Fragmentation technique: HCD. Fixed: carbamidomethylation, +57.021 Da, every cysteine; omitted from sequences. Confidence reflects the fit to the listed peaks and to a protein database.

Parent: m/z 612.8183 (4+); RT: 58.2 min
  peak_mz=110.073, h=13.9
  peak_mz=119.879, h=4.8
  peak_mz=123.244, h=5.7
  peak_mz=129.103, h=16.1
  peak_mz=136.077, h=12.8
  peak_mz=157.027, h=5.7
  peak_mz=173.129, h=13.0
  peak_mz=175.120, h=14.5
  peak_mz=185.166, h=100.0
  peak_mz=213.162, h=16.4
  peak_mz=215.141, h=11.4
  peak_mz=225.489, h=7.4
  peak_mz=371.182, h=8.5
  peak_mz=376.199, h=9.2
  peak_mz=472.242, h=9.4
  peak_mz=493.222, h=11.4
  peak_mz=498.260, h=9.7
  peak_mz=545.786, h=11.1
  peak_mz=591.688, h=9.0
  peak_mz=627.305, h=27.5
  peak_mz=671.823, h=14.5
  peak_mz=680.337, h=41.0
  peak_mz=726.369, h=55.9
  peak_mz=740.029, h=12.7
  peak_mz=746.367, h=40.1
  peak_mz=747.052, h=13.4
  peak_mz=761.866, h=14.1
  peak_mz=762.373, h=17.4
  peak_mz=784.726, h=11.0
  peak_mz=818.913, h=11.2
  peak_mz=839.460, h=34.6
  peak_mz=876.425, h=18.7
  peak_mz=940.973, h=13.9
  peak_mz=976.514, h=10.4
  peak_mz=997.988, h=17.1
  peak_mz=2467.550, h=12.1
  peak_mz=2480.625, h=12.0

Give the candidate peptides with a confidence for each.
VIELDKDLYGPDNHLVEWHR
Certainty: almost certain, 99%

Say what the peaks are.
110.073 = H immonium, 136.077 = Y immonium, 175.120 = y1, 185.166 = a2, 213.162 = b2, 472.242 = int(LDKD), 498.260 = y3, 545.786 = y8++, 627.305 = y4, 671.823 = y11-NH3++, 680.337 = y11++, 726.369 = y5, 761.866 = y12++, 762.373 = y12++ isotope, 839.460 = y6, 976.514 = y7

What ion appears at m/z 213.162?
The m/z 213.162 peak is b2, meaning the first 2 residues (VI), charge 1+.

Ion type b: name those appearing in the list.
b2.

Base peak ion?
At m/z 185.166: a2, corresponding to the first 2 residues (VI), charge 1+, minus CO.

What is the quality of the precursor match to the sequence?
m/z (calc) = 612.8131; error = +8.5 ppm.